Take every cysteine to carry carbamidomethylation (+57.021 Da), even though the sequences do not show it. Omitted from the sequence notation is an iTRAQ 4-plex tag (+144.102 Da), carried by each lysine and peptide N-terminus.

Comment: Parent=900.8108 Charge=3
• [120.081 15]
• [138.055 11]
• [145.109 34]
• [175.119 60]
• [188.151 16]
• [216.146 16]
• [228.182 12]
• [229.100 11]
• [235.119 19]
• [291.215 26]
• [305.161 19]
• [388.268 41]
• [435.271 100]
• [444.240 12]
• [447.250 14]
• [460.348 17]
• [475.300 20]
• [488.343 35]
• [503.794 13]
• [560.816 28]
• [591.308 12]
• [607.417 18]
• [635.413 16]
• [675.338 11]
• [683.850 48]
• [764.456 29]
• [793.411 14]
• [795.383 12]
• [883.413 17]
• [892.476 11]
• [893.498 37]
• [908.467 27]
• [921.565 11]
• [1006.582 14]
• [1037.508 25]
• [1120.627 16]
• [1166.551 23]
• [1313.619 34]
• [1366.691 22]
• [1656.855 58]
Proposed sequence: APMFYEITPIQDQTPHLVSPK - 0.90
Chemical formula: C119[13C]6H194N28[15N]2O34S; Error: -4.8 ppm; Intensity explained: 23%; Source protein: Leucine rich repeat containing 37A (Lrrc37a, B1AWG4); Position in protein: 1989-2009; Protein's organism: Mus musculus; Precursor neutral mass: 2699.411 Da; Residues whose order the peaks leave open: P2-M3, Y5-E6, I7-T14, P15-V18
Assigned peaks:
291.215: y1
388.268: y2
475.300: y3
921.565: y7
216.146: b1
444.240: b3
591.308: b4
883.413: b6
188.151: a1
120.081: Imm-F
145.109: whole tag

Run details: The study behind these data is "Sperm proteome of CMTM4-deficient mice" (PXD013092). Sample origin: Mus musculus. The sample: material: sperm; itraq mix: Cmtm4 knockout and wild type. Digestion enzyme: trypsin. MS instrument: Q Exactive.